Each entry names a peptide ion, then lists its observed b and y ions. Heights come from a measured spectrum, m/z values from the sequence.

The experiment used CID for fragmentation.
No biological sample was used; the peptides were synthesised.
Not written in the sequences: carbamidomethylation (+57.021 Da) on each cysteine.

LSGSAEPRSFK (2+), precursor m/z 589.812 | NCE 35
[1065.532, 8] <y10>
[1032.511, 14] <b10>
[978.500, 26] <y9>
[921.479, 7] <y8>
[885.442, 3] <b9>
[834.447, 25] <y7>
[798.410, 4] <b8>
[763.410, 28] <y6>
[642.309, 1] <b7>
[634.367, 100] <y5>
[545.257, 11] <b6>
[537.314, 3] <y4>
[533.270, 86] <y10++>
[516.759, 1] <b10++>
[489.754, 74] <y9++>
[461.243, 13] <y8++>
[443.225, 1] <b9++>
[417.727, 5] <y7++>
[416.214, 3] <b5>
[382.208, 1] <y6++>
[381.213, 4] <y3>
[345.177, 4] <b4>
[317.687, 2] <y5++>
[294.181, 2] <y2>
[258.145, 1] <b3>
[201.123, 6] <b2>

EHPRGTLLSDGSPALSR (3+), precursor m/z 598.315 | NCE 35
[1273.675, 1] <y13>
[1250.612, 1] <b12>
[1216.653, 1] <y12>
[1163.580, 1] <b11>
[1115.605, 1] <y11>
[1106.559, 1] <b10>
[1002.521, 3] <y10>
[991.532, 1] <b9>
[904.500, 8] <b8>
[889.437, 38] <y9>
[832.447, 3] <y16++>
[809.913, 5] <b16++>
[802.405, 22] <y8>
[791.416, 9] <b7>
[766.397, 8] <b15++>
[763.918, 100] <y15++>
[715.392, 5] <y14++>
[687.378, 37] <y7>
[674.336, 6] <b13++>
[637.341, 1] <y13++>
[630.357, 14] <y6>
[625.810, 34] <b12++>
[608.830, 6] <y12++>
[582.294, 20] <b11++>
[558.306, 9] <y11++>
[553.783, 15] <b10++>
[543.325, 88] <y5>
[520.263, 4] <b4>
[501.764, 6] <y10++>
[496.270, 18] <b9++>
[452.754, 26] <b8++>
[446.272, 8] <y4>
[445.222, 13] <y9++>
[401.706, 3] <y8++>
[396.212, 9] <b7++>
[375.235, 4] <y3>
[364.162, 1] <b3>
[344.193, 1] <y7++>
[315.682, 3] <y6++>
[289.146, 2] <b5++>
[272.166, 25] <y5++>
[267.109, 11] <b2>
[262.151, 5] <y2>
[188.121, 1] <y3++>
[175.119, 2] <y1>

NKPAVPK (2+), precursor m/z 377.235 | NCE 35
[639.419, 1] <y6>
[607.356, 2] <b6>
[511.324, 100] <y5>
[510.303, 19] <b5>
[414.271, 1] <y4>
[411.235, 1] <b4>
[343.234, 1] <y3>
[340.198, 1] <b3>
[320.213, 3] <y6++>
[304.182, 1] <b6++>
[256.166, 1] <y5++>
[244.166, 24] <y2>
[243.145, 10] <b2>
[206.121, 1] <b4++>
[147.113, 2] <y1>

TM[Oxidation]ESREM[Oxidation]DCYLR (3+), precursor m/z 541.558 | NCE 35
[1172.402, 1] <b9>
[1158.503, 1] <y8>
[1012.371, 1] <b8>
[1002.402, 1] <y7>
[897.344, 1] <b7>
[873.359, 1] <y6>
[761.310, 11] <y11++>
[750.309, 1] <b6>
[726.324, 2] <y5>
[724.778, 1] <b11++>
[687.792, 100] <y10++>
[668.236, 1] <b10++>
[623.271, 21] <y9++>
[621.266, 1] <b5>
[611.297, 5] <y4>
[586.704, 1] <b9++>
[579.755, 2] <y8++>
[506.689, 3] <b8++>
[501.705, 1] <y7++>
[465.165, 1] <b4>
[451.266, 2] <y3>
[449.176, 1] <b7++>
[437.183, 1] <y6++>
[378.133, 2] <b3>
[375.658, 1] <b6++>
[363.666, 1] <y5++>
[311.137, 1] <b5++>
[306.152, 1] <y4++>
[288.203, 1] <y2>
[249.090, 6] <b2>
[226.137, 1] <y3++>
[175.119, 1] <y1>

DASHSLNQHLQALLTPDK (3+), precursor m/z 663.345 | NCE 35
[1629.834, 1] <b15>
[1528.787, 1] <b14>
[1415.703, 1] <b13>
[1302.619, 1] <b12>
[1263.706, 1] <y11>
[1231.581, 1] <b11>
[1135.647, 3] <y10>
[1103.523, 2] <b10>
[998.588, 18] <y9>
[990.439, 8] <b9>
[937.000, 1] <y17++>
[921.461, 12] <b17++>
[901.481, 12] <y16++>
[885.504, 35] <y8>
[863.947, 2] <b16++>
[857.965, 19] <y15++>
[853.380, 13] <b8>
[815.421, 25] <b15++>
[789.436, 57] <y14++>
[764.897, 28] <b14++>
[757.445, 25] <y7>
[745.920, 19] <y13++>
[725.321, 4] <b7>
[708.355, 35] <b13++>
[689.378, 11] <y12++>
[686.408, 10] <y6>
[651.813, 100] <b12++>
[632.356, 4] <y11++>
[616.294, 31] <b11++>
[611.278, 5] <b6>
[573.324, 14] <y5>
[568.327, 12] <y10++>
[552.265, 28] <b10++>
[499.798, 4] <y9++>
[498.194, 7] <b5>
[495.723, 42] <b9++>
[460.240, 14] <y4>
[443.256, 2] <y8++>
[411.162, 9] <b4>
[379.226, 1] <y7++>
[363.164, 1] <b7++>
[359.193, 22] <y3>
[306.143, 1] <b6++>
[287.166, 1] <y5++>
[274.103, 1] <b3>
[262.140, 3] <y2>
[249.601, 1] <b5++>
[206.085, 1] <b4++>
[187.071, 1] <b2>

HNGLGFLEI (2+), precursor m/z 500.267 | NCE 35
[868.431, 95] <b8>
[748.424, 1] <y7>
[739.389, 66] <b7>
[691.403, 1] <y6>
[626.305, 42] <b6>
[578.318, 5] <y5>
[521.297, 2] <y4>
[479.236, 6] <b5>
[434.719, 100] <b8++>
[422.215, 16] <b4>
[374.229, 23] <y3>
[370.198, 23] <b7++>
[313.656, 1] <b6++>
[309.131, 1] <b3>
[261.145, 21] <y2>
[252.109, 1] <b2>
[240.122, 1] <b5++>